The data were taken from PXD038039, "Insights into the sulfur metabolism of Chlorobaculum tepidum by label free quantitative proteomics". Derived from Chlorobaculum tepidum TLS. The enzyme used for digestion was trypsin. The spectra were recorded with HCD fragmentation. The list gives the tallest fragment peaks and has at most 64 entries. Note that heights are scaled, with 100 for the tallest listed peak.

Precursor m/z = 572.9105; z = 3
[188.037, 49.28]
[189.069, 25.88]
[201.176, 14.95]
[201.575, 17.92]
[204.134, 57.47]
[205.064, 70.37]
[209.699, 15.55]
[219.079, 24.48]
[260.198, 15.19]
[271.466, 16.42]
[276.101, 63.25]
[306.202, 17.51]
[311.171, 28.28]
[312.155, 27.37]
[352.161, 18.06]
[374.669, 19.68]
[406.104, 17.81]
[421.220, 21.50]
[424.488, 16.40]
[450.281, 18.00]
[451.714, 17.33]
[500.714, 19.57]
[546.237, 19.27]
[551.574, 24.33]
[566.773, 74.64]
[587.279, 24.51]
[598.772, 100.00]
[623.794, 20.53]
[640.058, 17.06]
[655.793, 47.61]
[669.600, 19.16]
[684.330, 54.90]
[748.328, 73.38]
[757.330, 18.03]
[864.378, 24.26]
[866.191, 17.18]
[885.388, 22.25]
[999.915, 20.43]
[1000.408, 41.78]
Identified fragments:
- y2 +GK, 204.13
- y8, 748.33
- y8^2, 374.67
- y9 +H, 885.39
- y10 +D, 1000.41
- y10^2, 500.71
- y12^2 +PV, 598.77
- y13^2 +N, 655.79
- b2 +GM(+15.99), 205.06
- b3 +A, 276.10
- y7-CH4SO, 587.28
- y8-CH4SO, 684.33
- y12-CH4SO^2, 566.77
- y13-CH4SO^2, 623.79
- precursor-CH4SO^3, 551.57
- int M(+15.99)A, 219.08
- int NPV, 311.17
- int PVD, 312.16
- int VDH, 352.16
Rank 1: GM(+15.99)AMNPVDHPM(+15.99)GGGEGK (confident)
Modifications: oxidation on M2 and oxidation on M11; Chemical formula: C68H109N21O25S3; Calculated monoisotopic mass: 1715.7066 Da; Error: +1.8 ppm; Protein's organism: Chlorobaculum tepidum; Neutral mass: 1715.710 Da